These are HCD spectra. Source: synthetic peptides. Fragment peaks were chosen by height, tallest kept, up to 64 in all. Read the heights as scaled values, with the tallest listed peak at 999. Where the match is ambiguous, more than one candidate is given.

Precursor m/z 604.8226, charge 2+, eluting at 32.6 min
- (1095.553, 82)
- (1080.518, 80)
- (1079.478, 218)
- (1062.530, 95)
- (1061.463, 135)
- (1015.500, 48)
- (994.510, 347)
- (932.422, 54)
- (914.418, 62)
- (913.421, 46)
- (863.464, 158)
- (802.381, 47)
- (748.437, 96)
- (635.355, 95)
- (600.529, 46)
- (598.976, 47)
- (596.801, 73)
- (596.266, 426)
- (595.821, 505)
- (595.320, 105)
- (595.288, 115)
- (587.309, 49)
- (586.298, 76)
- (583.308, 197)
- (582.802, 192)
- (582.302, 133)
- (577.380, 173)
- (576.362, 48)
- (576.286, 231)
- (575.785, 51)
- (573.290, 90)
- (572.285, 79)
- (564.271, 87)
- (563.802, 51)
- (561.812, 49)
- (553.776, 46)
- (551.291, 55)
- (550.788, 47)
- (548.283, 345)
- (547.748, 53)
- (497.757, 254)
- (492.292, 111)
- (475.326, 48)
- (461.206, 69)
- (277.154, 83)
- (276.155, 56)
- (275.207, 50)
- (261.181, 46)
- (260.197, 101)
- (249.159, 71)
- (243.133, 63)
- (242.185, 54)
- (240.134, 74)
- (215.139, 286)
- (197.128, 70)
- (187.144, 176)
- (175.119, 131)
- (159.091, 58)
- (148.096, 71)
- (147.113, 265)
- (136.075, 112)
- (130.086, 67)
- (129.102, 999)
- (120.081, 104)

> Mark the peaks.
y1 (147.11) | y2 (260.20) | y4 (475.33) | y5 (635.36) | y6 (748.44) | y7 (863.46) | y8 (994.51) | y8 2+ (497.76) | y9 (1095.55) | y9 2+ (548.28) | b2 (215.14) | b4 (461.21) | b9 (1062.53) | y1-H2O (129.10) | y1-NH3 (130.09) | y2-H2O (242.19) | b2-H2O (197.13) | b8-NH3 (932.42) | a2 (187.14) | precursor-H2O 2+ (595.82)

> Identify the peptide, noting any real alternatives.
LTMDLC(cam)SKLK
Est. probability: 99%

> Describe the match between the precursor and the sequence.
Taking 604.8225 as the calculated m/z, the error equals +0.1 ppm.

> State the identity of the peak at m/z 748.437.
Peak m/z 748.437 -> y6: the last 6 residues (LCSKLK), charge 1+.

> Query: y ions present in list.
y1, y2, y4, y5, y6, y7, y8 and y9.

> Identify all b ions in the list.
b2, b4 and b9.